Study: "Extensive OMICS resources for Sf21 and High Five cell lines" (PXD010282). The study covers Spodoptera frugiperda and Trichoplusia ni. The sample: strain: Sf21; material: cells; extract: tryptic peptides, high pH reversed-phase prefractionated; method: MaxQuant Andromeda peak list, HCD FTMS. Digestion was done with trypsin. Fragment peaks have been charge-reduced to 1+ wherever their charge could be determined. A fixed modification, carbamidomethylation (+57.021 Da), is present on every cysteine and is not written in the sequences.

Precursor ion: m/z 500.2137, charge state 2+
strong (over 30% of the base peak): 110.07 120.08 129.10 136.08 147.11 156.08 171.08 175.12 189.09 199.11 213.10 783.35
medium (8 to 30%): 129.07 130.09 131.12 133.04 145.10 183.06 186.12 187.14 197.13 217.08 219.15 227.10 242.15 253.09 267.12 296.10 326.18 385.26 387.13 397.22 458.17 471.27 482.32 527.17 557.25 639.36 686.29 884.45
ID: TDPECALGH
Confidence in the match: 99%
Modifications: only the fixed ones; Precursor mass error: +0.1 ppm; Bond coverage: 7 of 8; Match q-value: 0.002; Peptide ends: one end was not made by the enzyme; Residues the ladder does not order: T1-D2
Explained peaks:
110.07  imm H
133.04  imm C(cam)
156.08  y1+
189.09  a2+
213.10  y2+
217.08  b2+
242.15  int ALG
326.18  y3+
387.13  int PEC
397.22  y4+
458.17  int PECA
557.25  y5+
686.29  y6+
783.35  y7+